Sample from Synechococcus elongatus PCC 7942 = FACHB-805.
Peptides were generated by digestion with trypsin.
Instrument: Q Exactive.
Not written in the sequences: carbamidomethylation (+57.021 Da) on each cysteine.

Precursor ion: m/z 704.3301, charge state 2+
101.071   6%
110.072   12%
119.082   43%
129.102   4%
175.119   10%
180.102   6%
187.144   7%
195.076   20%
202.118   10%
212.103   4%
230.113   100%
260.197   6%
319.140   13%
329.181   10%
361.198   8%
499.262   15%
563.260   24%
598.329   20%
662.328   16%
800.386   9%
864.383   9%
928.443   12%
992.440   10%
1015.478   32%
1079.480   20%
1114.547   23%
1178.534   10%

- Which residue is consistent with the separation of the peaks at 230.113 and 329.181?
  Gap: 99.068 | Match: valine (V) | Residue mass: 99.068

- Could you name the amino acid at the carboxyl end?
  That is arginine (R).

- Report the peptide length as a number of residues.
  Its length is 14 residues.

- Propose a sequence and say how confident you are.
  TQVSGASDVPSM(+15.99)GR
P(correct): 99%
Competing matches: none

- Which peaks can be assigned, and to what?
  175.119 [y1+], 563.260 [y5+], 662.328 [y6+], 864.383 [y8+], 992.440 [y10+], 1079.480 [y11+], 1178.534 [y12+], 230.113 [b2+], 329.181 [b3+], 499.262 [y5-CH4SO+], 598.329 [y6-CH4SO+], 800.386 [y8-CH4SO+], 928.443 [y10-CH4SO+], 1015.478 [y11-CH4SO+], 1114.547 [y12-CH4SO+], 212.103 [b2-H2O+], 202.118 [a2+], 101.071 [imm(Q)]

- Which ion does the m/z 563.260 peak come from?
  The signal at m/z 563.260 corresponds to y5+, namely the last 5 residues (PSMGR), charge 1+.

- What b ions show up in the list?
  b2 and b3.

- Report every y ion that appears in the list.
  y1, y5, y6, y8, y10, y11 and y12.

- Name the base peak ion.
  The peak at m/z 230.113 belongs to b2+, i.e. the first 2 residues (TQ), charge 1+.